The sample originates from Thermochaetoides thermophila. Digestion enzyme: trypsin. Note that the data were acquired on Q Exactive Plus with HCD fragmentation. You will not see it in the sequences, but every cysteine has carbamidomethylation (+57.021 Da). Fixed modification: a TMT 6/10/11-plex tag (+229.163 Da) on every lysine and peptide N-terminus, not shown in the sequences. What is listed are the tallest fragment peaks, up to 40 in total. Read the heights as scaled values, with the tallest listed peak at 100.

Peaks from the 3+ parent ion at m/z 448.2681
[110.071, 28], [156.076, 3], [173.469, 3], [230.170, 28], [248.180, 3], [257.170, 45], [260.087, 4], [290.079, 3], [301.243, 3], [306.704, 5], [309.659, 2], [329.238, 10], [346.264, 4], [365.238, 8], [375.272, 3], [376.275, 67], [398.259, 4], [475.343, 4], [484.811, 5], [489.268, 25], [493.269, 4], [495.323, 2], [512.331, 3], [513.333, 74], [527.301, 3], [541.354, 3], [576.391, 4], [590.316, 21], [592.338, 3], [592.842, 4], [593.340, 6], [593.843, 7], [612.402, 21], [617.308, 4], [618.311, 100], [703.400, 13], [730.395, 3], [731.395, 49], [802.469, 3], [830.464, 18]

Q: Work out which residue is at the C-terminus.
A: K, that is, lysine.

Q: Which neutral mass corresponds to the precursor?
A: The m/z less the proton mass (1.00728), all multiplied by 3, is 1341.782 Da.

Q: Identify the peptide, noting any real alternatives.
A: VCEIVHK
Conf.: almost certain, 99%

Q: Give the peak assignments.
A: b3 618.311 | y2 513.333 | y1 376.275 | b4 731.395 | y2^2+ 257.170 | Imm-H 110.071 | whole tag 230.170 | b2 489.268 | y3 612.402 | a3 590.316 | b5 830.464 | a4 703.400 | b1 329.238 | y3^2+ 306.704 | a5 802.469 | a1 301.243 | CE internal 290.079 | y2-H2O 495.323

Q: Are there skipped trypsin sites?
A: The peptide contains none.